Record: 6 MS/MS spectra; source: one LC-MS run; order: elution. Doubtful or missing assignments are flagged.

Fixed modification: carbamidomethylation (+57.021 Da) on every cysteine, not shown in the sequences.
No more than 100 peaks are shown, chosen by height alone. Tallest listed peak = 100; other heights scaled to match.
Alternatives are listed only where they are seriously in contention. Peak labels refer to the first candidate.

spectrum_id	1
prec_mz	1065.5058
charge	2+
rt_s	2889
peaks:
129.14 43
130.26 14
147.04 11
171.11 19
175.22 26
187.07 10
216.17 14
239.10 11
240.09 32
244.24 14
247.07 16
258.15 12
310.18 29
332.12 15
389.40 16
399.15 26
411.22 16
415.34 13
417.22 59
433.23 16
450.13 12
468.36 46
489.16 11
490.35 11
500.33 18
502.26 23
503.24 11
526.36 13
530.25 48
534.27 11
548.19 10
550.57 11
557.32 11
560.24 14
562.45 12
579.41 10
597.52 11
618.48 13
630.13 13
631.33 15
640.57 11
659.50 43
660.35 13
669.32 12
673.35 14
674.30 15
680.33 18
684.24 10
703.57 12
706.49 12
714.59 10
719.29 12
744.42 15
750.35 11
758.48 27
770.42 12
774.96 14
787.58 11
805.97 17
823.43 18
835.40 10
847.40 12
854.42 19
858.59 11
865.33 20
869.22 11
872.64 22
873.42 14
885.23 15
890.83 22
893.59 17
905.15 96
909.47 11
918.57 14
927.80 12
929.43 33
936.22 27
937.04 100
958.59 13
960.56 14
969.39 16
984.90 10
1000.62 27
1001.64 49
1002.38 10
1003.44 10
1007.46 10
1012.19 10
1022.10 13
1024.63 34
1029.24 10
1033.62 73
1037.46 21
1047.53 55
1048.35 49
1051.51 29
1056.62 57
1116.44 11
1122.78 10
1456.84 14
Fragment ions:
- 147.04: y1 +K
- 310.18: y2 +Y
- 411.22: y3 +T
- 468.36: y4 +G
- 597.52: y5 +E
- 744.42: y6 +M(ox)
- 872.64: y7 +K
- 929.43: y8 +G
- 1000.62: y9 +A
- 1456.84: y13
- 937.04: y16 2+ +PTW(diox)
- 258.15: b2 +EK
- 674.30: b5 +PTW(diox)
- 787.58: b6 +L
- 129.14: y1-H2O
- 579.41: y5-H2O
- 240.09: b2-H2O
- 770.42: b6-NH3
- 1056.62: prec-H2O 2+
Best hit: EKPTW(diox)LEVDAGKM(ox)EGTYK [fairly high]
Cleavages seen: 12 of 17
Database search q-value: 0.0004

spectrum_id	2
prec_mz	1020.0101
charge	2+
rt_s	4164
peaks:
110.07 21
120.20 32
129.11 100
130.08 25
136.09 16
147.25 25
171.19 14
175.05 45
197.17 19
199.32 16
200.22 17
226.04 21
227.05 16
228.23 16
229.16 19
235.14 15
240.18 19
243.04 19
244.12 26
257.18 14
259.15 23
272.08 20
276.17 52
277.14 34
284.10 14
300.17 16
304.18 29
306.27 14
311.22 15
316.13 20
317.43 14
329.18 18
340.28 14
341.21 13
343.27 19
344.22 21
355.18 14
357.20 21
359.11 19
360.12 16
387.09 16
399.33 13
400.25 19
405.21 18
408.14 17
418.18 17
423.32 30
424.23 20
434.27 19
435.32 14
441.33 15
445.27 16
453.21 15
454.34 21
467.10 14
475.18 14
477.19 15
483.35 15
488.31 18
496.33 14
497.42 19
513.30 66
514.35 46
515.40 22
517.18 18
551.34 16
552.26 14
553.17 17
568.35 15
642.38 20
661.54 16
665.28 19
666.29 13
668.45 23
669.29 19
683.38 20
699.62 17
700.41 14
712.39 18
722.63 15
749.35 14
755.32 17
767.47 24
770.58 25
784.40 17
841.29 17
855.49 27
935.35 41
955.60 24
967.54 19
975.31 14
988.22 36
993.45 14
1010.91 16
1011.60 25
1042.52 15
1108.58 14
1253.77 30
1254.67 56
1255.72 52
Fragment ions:
- 175.05: y1 +R
- 513.30: y4 +PQI
- 642.38: y5 +E
- 855.49: y7 +NV
- 1253.77: y11
- 276.17: b2 +FK
- 423.32: b3 +F
- 552.26: b4 +E
- 683.38: b5 +M
- 784.40: b6 +T
- 496.33: y4-NH3
- 259.15: b2-NH3
- 405.21: b3-H2O
- 665.28: b5-H2O
- 993.45: b8-NH3
Best hit: FKFEMTPETANVEPQIR picked at isotope +2 [high]
Cleavages seen: 9 of 16
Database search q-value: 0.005

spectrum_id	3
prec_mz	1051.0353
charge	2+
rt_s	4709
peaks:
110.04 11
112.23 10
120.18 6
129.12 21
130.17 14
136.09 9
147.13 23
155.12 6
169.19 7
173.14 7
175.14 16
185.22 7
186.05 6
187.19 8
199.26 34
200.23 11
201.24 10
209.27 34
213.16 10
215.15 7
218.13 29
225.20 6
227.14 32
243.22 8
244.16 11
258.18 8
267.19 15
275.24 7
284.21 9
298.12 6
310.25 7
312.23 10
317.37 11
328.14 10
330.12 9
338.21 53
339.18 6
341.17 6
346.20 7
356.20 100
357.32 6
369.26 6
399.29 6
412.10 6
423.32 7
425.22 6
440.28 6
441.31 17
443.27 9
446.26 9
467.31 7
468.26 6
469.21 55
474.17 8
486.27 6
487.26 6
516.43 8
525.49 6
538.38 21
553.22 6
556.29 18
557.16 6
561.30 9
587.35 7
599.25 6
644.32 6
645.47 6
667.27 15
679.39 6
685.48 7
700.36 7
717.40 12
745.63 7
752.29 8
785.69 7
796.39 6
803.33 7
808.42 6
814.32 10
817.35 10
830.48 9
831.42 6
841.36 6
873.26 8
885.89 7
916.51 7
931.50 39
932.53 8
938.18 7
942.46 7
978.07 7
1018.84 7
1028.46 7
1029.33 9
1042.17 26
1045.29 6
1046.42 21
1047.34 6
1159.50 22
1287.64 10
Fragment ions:
- 147.13: y1 +K
- 218.13: y2 +A
- 317.37: y3 +V
- 446.26: y4 +E
- 561.30: y5 +D
- 717.40: y6 +R
- 830.48: y7 +L
- 931.50: y8 +T
- 1046.42: y9 +D
- 1159.50: y10 +I
- 1287.64: y11 +Q
- 644.32: y11 2+
- 227.14: b2 +(+26)-IS
- 356.20: b3 +E
- 469.21: b4 +L
- 556.29: b5 +S
- 685.48: b6 +E
- 814.32: b7 +E
- 942.46: b8 +Q
- 129.12: y1-H2O
- 1028.46: y9-H2O
- 209.27: b2-H2O
- 338.21: b3-H2O
- 538.38: b5-H2O
- 667.27: b6-H2O
- 796.39: b7-H2O
- 112.23: a1
- 199.26: a2
- 328.14: a3
- 441.31: a4
- 1042.17: prec-H2O 2+
- 357.32: b3 M+1
- 557.16: b5 M+1
- 831.42: y7 M+1
- 932.53: y8 M+1
- 1047.34: y9 M+1
Best hit: (+26)-ISELSEEQIDTLRDEVAK [fairly high]
Cleavages seen: 16 of 17
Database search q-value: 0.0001

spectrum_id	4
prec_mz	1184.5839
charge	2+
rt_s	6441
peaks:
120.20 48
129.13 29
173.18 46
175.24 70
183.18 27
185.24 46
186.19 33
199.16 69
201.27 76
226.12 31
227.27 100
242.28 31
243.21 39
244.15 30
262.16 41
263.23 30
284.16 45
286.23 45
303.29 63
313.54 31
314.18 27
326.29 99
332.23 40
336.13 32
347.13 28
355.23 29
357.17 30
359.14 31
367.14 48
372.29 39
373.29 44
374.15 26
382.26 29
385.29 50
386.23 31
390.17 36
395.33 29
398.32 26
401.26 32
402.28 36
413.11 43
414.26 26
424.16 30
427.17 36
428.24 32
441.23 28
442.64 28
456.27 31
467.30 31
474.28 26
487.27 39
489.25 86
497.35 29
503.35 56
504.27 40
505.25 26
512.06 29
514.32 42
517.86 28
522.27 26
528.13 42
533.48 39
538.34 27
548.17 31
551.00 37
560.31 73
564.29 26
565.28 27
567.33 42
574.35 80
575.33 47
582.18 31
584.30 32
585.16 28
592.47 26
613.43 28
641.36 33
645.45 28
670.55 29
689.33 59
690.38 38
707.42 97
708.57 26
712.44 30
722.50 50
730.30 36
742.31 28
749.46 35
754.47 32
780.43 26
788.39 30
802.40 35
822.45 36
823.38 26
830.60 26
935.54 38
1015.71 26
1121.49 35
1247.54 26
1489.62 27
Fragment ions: no assignments
Best hit: no peptide assigned

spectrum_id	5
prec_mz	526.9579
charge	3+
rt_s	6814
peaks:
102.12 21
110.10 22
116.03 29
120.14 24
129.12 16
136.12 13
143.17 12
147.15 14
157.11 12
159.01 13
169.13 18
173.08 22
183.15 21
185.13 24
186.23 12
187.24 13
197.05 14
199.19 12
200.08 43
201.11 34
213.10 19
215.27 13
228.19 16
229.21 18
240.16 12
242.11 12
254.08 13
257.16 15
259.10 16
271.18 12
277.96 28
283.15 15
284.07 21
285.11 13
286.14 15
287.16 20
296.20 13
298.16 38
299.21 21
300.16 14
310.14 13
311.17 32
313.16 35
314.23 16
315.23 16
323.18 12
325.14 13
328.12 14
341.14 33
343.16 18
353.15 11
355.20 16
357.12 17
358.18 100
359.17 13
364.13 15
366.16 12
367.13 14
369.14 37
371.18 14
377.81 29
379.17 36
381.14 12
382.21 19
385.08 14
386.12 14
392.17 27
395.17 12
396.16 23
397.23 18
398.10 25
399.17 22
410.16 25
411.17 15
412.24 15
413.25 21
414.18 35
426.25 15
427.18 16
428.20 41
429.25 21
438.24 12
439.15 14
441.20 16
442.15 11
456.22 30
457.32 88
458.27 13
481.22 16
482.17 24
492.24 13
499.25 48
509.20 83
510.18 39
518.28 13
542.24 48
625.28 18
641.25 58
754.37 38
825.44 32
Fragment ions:
- 147.15: y1 +K
- 379.17: y3 +TM
- 542.24: y4 +Y
- 641.25: y5 +V
- 287.16: b2 +(+26)-FL
- 358.18: b3 +A
- 457.32: b4 +V
- 625.28: b6 +PA
- 129.12: y1-H2O
- 259.10: a2
- 377.81: b7 2+ or y6 2+
- 413.25: y7 2+ or b8 2+
- 754.37: y6 or b7
- 825.44: y7 or b8
- 120.14: imm. F
- 136.12: imm. Y
- 359.17: b3 M+1
- 458.27: b4 M+1
Best hit: (+26)-FLAVPAEALVYTMK [fairly high]
Cleavages seen: 8 of 13
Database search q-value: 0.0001

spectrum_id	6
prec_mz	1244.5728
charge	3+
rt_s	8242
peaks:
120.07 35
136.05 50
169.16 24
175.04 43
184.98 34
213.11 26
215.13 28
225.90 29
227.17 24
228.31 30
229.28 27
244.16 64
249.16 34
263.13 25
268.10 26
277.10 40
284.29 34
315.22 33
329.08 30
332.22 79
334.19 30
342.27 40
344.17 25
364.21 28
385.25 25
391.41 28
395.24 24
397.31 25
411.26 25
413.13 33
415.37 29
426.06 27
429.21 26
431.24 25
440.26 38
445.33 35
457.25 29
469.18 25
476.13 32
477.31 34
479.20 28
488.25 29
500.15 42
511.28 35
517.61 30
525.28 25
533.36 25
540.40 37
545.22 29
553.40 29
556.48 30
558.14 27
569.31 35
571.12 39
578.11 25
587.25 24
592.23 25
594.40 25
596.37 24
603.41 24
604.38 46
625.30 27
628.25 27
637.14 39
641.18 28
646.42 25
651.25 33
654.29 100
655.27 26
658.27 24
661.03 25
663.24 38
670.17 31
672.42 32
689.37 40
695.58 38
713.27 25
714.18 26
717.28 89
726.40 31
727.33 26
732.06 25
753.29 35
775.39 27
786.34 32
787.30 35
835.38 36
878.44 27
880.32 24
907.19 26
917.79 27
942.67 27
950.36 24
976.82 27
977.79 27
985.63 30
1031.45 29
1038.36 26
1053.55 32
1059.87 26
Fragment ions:
- 332.22: y3 +ANK
- 445.33: y4 +I
- 592.23: y5 +F
- 663.24: y6 +A
- 835.38: y8 +GD
- 717.28: b6
- 587.25: b5-NH3
- 277.10: a2
- 880.32: b7 or y17 2+
- 120.07: imm. F
- 136.05: imm. Y
Best hit: (+26)-YDANNIYLATTYSETLNMTTFGEDAAGDAFIANK [low]

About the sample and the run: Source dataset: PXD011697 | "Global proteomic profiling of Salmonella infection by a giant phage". organism=Salmonella phage SPN3US. The sample: material: cells; medium: M9CA medium with glucose. Digestion was done with trypsin. For these measurements the instrument was Orbitrap Fusion Lumos. Fragment tolerance: 0.5 m/z.